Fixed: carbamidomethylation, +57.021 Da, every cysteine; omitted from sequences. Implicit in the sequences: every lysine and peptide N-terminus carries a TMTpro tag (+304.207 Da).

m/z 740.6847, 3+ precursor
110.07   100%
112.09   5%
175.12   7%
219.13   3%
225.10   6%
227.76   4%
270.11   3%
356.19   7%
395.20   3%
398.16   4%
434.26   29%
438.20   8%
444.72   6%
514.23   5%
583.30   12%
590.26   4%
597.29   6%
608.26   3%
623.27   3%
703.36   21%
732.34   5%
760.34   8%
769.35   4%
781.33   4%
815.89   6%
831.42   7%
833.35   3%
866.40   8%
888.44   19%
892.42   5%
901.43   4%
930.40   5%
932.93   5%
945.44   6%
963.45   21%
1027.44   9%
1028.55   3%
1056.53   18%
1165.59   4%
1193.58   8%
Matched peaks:
y2 +SL 219.13
y3 +H 356.19
y5 +M[Oxidation]S 590.26
y8 +GAD 833.35
y9 +P 930.40
y10 +P 1027.44
y10^2+ 514.23
b1 +E 434.26
b4 +PGD 703.36
b5 +Q 831.42
b6 +G 888.44
b8 +PA 1056.53
b9 +H 1193.58
b9^2+ 597.29
b14^2+ 815.89
b16^2+ +M[Oxidation]S 932.93
y8-CH4SO 769.35
y9-CH4SO 866.40
y10-CH4SO 963.45
a9 1165.59
internal-SH 225.10
internal-PGD 270.11
internal-PGDQ 398.16
internal-PPGAD 438.20
H immonium 110.07
Proposed peptides:
* EPGDQGPAHPPGADM[Oxidation]SHSL: 0.99
Formula: C87[13C]7H143N25[15N]2O33S | Precursor error: +3.8 ppm | Explained intensity: 80% | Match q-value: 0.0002 | Taxon: Homo sapiens | Observed mass: 2219.032 Da | Residues the ladder does not order: P2-D4, P7-A8, G12-D14, M15-S16, S18-L19

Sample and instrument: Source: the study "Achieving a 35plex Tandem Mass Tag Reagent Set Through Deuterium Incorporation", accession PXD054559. organism=Homo sapiens. Proteins were subjected to digestion with trypsin. Fragmentation was done with HCD.